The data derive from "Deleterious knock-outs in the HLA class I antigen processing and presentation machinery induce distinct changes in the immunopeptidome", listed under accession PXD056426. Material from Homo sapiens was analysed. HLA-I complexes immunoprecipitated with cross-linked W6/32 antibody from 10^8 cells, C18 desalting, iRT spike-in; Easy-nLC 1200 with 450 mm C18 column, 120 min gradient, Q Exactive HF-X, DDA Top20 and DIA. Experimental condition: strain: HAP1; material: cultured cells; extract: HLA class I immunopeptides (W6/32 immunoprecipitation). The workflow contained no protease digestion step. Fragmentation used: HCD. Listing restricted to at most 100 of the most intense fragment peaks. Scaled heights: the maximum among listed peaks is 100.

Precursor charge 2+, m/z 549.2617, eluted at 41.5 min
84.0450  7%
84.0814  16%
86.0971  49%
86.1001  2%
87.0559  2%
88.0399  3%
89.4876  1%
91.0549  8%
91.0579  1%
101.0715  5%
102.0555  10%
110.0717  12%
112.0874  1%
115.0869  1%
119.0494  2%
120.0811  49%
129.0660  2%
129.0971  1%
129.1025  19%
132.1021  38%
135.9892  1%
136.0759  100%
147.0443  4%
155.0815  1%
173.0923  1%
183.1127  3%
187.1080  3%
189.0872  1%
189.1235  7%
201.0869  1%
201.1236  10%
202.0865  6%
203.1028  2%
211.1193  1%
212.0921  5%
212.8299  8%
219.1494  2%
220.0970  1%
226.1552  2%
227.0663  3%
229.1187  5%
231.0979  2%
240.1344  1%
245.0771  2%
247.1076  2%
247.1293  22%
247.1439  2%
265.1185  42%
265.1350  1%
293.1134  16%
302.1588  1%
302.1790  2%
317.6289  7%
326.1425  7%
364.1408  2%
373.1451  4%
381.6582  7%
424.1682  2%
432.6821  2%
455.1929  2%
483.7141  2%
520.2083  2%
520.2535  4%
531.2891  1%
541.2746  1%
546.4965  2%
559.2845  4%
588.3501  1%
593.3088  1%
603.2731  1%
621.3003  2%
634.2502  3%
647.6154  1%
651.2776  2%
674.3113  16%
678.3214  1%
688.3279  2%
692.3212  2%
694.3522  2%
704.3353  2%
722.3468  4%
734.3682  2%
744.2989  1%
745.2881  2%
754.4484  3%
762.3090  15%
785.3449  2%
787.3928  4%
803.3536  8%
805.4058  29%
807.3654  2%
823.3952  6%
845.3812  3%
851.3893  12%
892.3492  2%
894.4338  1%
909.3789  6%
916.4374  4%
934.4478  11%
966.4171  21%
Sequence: YEARTTEDL [99%]
Modifications: none | Chemical formula: C46H72N12O19 | Calculated monoisotopic mass: 1096.5037 Da | Precursor mass error: +4.7 ppm | Intensity explained: 57% | Cleavages seen: 8 of 8 | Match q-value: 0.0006 | Protein: Tyrosine-protein kinase Yes (YES1, P07947) | Organism: Homo sapiens | Neutral mass: 1096.509 Da | Order not fixed by the main ion series: none
Identified fragments: 84.0450 (Imm-E-H2O), 86.0971 (Imm-L/I), 88.0399 (Imm-D), 102.0555 (Imm-E), 112.0874 (Imm-R-NH3), 132.1021 (y1), 136.0759 (Imm-Y), 173.0923 (internal EA-CO), 201.0869 (internal EA), 203.1028 (internal TT), 227.0663 (internal ED-H2O), 229.1187 (y2-H2O), 231.0979 (internal TE), 245.0771 (internal ED), 247.1293 (y2), 265.1185 (a2), 293.1134 (b2), 483.7141 (b8²⁺), 520.2535 (b4), 593.3088 (a5), 621.3003 (b5), 694.3522 (a6), 704.3353 (b6-H2O), 722.3468 (b6), 734.3682 (y6), 787.3928 (y7-H2O), 805.4058 (y7), 823.3952 (a7), 851.3893 (b7), 916.4374 (y8-H2O), 934.4478 (y8), 966.4171 (b8)